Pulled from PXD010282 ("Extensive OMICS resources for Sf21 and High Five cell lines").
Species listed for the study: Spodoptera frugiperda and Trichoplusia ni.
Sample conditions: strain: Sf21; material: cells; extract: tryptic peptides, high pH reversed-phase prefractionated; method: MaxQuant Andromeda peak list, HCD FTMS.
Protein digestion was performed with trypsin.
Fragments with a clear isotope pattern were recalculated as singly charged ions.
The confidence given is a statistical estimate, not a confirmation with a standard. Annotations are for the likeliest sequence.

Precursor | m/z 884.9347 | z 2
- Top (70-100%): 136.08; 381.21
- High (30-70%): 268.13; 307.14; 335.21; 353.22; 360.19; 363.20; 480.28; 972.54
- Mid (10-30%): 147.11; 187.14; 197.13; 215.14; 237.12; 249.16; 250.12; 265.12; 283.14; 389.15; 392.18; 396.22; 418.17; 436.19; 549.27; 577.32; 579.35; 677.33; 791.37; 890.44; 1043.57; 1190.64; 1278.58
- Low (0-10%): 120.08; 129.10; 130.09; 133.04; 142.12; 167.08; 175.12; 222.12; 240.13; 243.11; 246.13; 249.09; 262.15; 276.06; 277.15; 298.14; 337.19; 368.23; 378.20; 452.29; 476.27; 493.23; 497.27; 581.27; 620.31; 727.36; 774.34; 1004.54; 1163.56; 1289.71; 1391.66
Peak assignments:
- y1, 147.11
- y2, 307.14
- y3, 436.19
- y4, 549.27
- y5, 620.31
- y6, 677.33
- y7, 791.37
- y8, 890.44
- y10, 1163.56
- y11, 1278.58
- y12, 1391.66
- b2, 215.14
- b3, 378.20
- y1-H2O, 129.10
- y1-NH3, 130.09
- y3-H2O, 418.17
- y7-NH3, 774.34
- b2-H2O, 197.13
- b3-H2O, 360.19
- a2, 187.14
- internal NGA, 243.11
- internal LDC(cam), 389.15
- internal YLD, 392.18
- internal TYLD, 493.23
- imm(C(cam)), 133.04
- imm(Y), 136.08
Shortlist:
* ITYLDC(cam)IVNGAIEC(cam)K	near certain, 99%
Mods: carbamidomethylation on C6 and carbamidomethylation on C14
Monoisotopic mass: 1767.8535 Da
Error: +0.7 ppm
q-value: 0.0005
Specificity: one end was not made by the enzyme
Residues the ladder does not order: I1-T2, C6-I7